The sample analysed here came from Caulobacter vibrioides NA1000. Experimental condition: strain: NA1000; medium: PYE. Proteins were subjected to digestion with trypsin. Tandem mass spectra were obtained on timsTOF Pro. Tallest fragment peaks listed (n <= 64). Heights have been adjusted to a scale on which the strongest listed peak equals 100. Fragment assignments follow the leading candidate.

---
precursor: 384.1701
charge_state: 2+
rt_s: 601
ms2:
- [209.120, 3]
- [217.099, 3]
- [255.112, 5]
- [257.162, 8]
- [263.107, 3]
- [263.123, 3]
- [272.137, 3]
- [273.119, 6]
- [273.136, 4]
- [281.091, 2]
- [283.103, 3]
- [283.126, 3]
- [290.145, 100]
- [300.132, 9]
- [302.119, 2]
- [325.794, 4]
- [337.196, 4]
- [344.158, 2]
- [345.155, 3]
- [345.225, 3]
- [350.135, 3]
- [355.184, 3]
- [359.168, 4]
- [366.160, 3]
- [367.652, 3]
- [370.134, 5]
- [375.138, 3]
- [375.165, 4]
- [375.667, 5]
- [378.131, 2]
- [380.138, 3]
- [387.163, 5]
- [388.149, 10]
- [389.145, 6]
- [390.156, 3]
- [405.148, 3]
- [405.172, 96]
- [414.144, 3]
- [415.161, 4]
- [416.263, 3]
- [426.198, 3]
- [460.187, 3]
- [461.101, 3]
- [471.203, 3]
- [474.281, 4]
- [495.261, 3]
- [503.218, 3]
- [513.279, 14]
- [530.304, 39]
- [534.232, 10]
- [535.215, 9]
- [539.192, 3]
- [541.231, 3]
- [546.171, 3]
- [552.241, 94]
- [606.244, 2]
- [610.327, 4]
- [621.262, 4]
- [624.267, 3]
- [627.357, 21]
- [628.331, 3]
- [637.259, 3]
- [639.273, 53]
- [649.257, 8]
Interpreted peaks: 272.137 is y2-H2O, 273.119 is y2-NH3, 290.145 is y2, 345.155 is b4-H2O, 375.165 is prec-H2O++, 378.131 is internal FDD, 387.163 is y3-H2O, 388.149 is y3-NH3, 405.172 is y3, 460.187 is b5-H2O, 534.232 is y4-H2O, 535.215 is y4-NH3, 552.241 is y4
Leading candidate: ASGFDDR (low) or ASFGDDR (very low)
The peaks leave doubt about the order of one residue pair.